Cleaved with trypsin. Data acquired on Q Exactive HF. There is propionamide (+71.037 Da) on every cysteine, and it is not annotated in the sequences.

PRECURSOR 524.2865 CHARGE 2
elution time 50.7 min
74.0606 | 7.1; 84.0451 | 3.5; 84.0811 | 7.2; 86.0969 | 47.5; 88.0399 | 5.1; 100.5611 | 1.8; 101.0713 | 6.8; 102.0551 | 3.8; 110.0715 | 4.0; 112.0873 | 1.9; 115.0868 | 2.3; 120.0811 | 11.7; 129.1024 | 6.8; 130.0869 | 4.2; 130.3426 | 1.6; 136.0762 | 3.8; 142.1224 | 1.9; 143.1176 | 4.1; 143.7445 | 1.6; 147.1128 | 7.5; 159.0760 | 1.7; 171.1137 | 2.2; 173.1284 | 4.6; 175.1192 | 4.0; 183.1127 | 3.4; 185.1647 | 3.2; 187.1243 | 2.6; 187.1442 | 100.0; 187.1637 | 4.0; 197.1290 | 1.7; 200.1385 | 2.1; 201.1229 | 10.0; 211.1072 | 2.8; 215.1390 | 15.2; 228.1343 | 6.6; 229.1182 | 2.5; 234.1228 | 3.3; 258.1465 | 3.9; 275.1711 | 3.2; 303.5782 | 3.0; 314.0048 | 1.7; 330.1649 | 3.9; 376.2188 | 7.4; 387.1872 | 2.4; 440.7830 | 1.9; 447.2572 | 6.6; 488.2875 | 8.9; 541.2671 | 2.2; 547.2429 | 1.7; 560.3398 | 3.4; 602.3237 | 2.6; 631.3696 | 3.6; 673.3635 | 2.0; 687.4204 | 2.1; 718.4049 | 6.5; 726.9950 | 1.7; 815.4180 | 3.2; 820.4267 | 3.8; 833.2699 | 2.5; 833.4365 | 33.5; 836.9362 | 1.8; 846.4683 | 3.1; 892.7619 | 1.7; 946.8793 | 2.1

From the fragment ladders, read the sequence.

Precursor at m/z 524.2865 and 2+, hence neutral mass 1046.558 Da.

Beginning at water plus a proton (19.018), read the y ions from the C-terminus:
y1 147.1128: +128.0950 = K
y2 275.1711: +128.0583 = Q
y3 376.2188: +101.0477 = T
y4 447.2572: +71.0384 = A
y5 560.3398: +113.0826 = L/I
y7 718.4049: +158.0651 = a gap that fits A + S, or G + T (order open)
y8 833.4365: +115.0316 = D
Intact peptide (MH+) less the final y ion: 214.13 = a gap that fits L/I + T (order open)

b ions in order from the N-terminus, measured from a proton (1.007):
b2 215.1390: +214.1317 = a gap that fits L/I + T (order open)
b3 330.1649: +115.0259 = D

Sequence with mass gaps: <214.1317>D<158.0651>LATQK. Read L as L or I.

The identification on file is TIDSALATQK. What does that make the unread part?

The gap of 214.1317 is TI, calculated 214.132.
The gap of 158.0651 is SA, calculated 158.069.
Calculated mass 1046.561 Da; observed 1046.558 Da.

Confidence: 99%
Ions assigned: a2 = 187.1442, L/I immonium = 86.0969, y8 = 833.4365, b2 = 215.1390, int(ID-CO) = 201.1229, y1 = 147.1128, y3 = 376.2188, K-NH3 immonium = 84.0811, a1 = 74.0606, Q immonium = 101.0713, y1-H2O = 129.1024, y4 = 447.2572, y7 = 718.4049, D immonium = 88.0399, y1-NH3 = 130.0869, y2-NH3 = 258.1465, b3 = 330.1649, Q-NH3 immonium = 84.0451, y5 = 560.3398, y8-H2O = 815.4180, y2 = 275.1711, int(ID) = 229.1182, int(IDSA) = 387.1872, int(SA) = 159.0760, b2-H2O = 197.1290